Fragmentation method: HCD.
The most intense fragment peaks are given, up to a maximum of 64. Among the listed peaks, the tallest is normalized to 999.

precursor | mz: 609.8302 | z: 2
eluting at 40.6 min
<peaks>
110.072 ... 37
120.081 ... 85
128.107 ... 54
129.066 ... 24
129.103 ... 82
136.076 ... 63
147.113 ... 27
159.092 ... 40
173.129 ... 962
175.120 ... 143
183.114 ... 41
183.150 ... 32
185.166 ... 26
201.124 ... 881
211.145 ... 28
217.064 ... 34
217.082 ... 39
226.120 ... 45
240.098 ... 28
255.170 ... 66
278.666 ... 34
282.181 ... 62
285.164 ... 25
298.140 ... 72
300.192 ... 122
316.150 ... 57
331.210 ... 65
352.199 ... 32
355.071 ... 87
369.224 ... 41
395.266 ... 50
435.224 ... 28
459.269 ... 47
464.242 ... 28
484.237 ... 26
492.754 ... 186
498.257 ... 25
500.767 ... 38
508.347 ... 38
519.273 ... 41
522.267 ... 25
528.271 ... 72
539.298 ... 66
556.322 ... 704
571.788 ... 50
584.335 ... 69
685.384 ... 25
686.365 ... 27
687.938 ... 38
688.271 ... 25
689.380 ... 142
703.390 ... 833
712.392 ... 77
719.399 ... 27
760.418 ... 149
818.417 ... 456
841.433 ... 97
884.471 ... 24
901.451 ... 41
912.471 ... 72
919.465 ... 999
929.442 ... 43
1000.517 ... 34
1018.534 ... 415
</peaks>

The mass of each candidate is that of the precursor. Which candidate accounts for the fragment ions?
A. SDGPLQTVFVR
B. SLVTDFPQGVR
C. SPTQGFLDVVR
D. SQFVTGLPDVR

It is B, SLVTDFPQGVR. The counts of b and y ions that match are 1 for A, 12 for B, 1 for C and 1 for D.

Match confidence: 99%
Matched peaks:
120.081  imm F
173.129  a2
175.120  y1
183.114  b2-H2O
201.124  b2
217.082  internal TD
226.120  internal PQ
278.666  y5++
282.181  b3-H2O
298.140  internal VTD-H2O
300.192  b3
316.150  internal VTD
331.210  y3
352.199  y6++
459.269  y4
498.257  b5-H2O
500.767  y9-H2O++
539.298  y5-NH3
556.322  y5
686.365  y6-NH3
703.390  y6
818.417  y7
901.451  y8-H2O
919.465  y8
1000.517  y9-H2O
1018.534  y9